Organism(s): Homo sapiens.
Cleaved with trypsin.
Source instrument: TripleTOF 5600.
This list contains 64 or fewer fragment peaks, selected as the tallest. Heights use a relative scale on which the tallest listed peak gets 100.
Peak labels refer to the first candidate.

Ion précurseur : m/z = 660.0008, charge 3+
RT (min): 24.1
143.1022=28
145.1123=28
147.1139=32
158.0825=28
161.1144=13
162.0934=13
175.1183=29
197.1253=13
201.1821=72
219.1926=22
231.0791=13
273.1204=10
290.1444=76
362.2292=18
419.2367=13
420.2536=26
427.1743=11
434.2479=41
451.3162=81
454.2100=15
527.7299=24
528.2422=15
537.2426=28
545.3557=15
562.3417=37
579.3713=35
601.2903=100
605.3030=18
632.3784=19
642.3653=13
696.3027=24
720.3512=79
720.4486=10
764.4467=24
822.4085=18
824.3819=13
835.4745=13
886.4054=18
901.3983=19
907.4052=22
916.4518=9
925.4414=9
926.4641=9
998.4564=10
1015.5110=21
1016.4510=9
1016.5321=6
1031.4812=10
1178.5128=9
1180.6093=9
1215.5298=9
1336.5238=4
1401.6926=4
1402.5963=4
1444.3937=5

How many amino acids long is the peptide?
12 residues.

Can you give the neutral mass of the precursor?
(m/z − 1.00728) × 3 = 1976.981 Da.

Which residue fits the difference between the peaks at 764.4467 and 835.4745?
A difference of 71.0278 is observed; it matches alanine (A), residue mass 71.0371.

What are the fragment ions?
  434.2479 b1
  451.3162 y1
  562.3417 y2-NH3
  579.3713 y2
  696.3027 b3
  764.4467 y4
  824.3819 b4
  835.4745 y5
  907.4052 b5-H2O
  925.4414 b5

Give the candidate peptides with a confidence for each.
[+304.2054]-EM[+15.9949]DQTM[+15.9949]AANAQK[+304.2054]
Certainty: firm

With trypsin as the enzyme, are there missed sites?
No missed sites.

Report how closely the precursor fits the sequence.
Using the theoretical m/z of 659.9992, one obtains an error of +2.5 ppm.

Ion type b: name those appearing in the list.
b1, b3, b4 and b5.